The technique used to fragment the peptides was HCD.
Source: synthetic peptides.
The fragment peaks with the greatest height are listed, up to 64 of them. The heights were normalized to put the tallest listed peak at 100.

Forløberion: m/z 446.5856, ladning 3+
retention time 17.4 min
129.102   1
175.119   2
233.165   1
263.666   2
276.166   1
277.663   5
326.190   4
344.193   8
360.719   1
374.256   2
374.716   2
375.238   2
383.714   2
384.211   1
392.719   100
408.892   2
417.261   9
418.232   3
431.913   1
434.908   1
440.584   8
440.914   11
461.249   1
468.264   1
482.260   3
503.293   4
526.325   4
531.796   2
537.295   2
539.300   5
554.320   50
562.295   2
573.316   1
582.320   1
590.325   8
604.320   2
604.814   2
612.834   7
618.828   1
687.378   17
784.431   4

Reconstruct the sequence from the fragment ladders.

The 3+ precursor ion, m/z 446.5856, has neutral mass 1336.735 Da.

y series, read from the C-terminus, beginning at water plus a proton (19.018):
y1 175.119: +156.101 = R
y2 276.166: +101.047 = T
y3 375.238: +99.072 = V
y4 503.293: +128.055 = Q
y5 590.325: +87.032 = S
y6 687.378: +97.053 = P
y7 784.431: +97.053 = P
Gap between the last y ion and the whole peptide (MH+): 553.31 = a gap, not read here

b ions, from the N-terminus, starting at a proton (1.007):
b(n) 417.261: +416.254 = a gap, not read here
b(n) 554.320: +137.059 = H

These steps get as far as {416.254}HPPSQVTR, leaving the gaps open.

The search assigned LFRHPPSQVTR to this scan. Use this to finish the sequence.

Gap 416.254 -> LFR (416.254)
Peptide mass: 1336.736 Da (calculated).

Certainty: confident, 99%
Labelled peaks: [(175.119, "y1"), (233.165, "a2"), (276.166, "y2"), (277.663, "b4^2"), (326.190, "b5^2"), (344.193, "y6^2"), (374.716, "b6^2"), (375.238, "y3"), (383.714, "y7-H2O^2"), (392.719, "y7^2"), (408.892, "y10^3"), (417.261, "b3"), (418.232, "b7^2"), (440.584, "prec-H2O^3"), (440.914, "prec-NH3^3"), (461.249, "y8^2"), (482.260, "b8^2"), (503.293, "y4"), (526.325, "a4"), (531.796, "b9^2"), (537.295, "b4-NH3"), (539.300, "y9^2"), (554.320, "b4"), (573.316, "b10-H2O^2"), (582.320, "b10^2"), (590.325, "y5"), (604.320, "y10-NH3^2"), (612.834, "y10^2"), (687.378, "y6"), (784.431, "y7")]